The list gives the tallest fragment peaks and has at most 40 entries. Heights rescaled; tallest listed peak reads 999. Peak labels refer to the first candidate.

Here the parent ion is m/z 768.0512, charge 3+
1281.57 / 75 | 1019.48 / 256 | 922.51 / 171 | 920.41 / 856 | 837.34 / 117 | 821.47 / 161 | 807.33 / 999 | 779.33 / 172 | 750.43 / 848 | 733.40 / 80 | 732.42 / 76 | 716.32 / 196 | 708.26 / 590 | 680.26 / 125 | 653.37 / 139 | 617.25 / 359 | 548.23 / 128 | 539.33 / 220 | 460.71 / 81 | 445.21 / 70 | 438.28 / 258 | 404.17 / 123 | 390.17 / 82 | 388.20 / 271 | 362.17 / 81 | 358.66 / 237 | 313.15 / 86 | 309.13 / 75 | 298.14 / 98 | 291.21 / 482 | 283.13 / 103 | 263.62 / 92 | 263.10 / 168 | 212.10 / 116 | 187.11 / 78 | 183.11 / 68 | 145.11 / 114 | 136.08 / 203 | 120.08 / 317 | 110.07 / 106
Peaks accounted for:
m/z 291.21: y1 +K(itraq4)
m/z 438.28: y2 +F
m/z 539.33: y3 +T
m/z 653.37: y4 +N
m/z 750.43: y5 +P
m/z 821.47: y6 +A
m/z 922.51: y7 +T
m/z 388.20: b3 +(itraq4)-GAD
m/z 548.23: b4 +C(cam)
m/z 708.26: b5 +C(cam)
m/z 807.33: b6 +V
m/z 920.41: b7 +L
m/z 1019.48: b8 +V
m/z 1281.57: b10 +FD
m/z 732.42: y5-H2O
m/z 733.40: y5-NH3
m/z 680.26: a5
m/z 779.33: a6
m/z 212.10: internal PN
m/z 263.10: internal FD
m/z 313.15: internal PNT
m/z 362.17: internal VFD
m/z 120.08: imm F
m/z 145.11: tag ion
Sequences that fit:
  (itraq4)-GADC(cam)C(cam)VLVFDVTAPNTFK(itraq4) (confidence 99%)
Backbone bonds with an ion: 14 of 17; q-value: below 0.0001; Protein: Ras-related protein Rab-7a (Rab7a, P51150); Measured neutral mass: 2301.132 Da; Residues whose order the peaks leave open: G1-D3, F9-D10

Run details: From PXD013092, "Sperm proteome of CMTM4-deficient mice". The sample under study is from Mus musculus. Recorded for this sample: material: sperm; itraq mix: Cmtm4 knockout and wild type. The proteins had been digested by trypsin. Instrument: Q Exactive.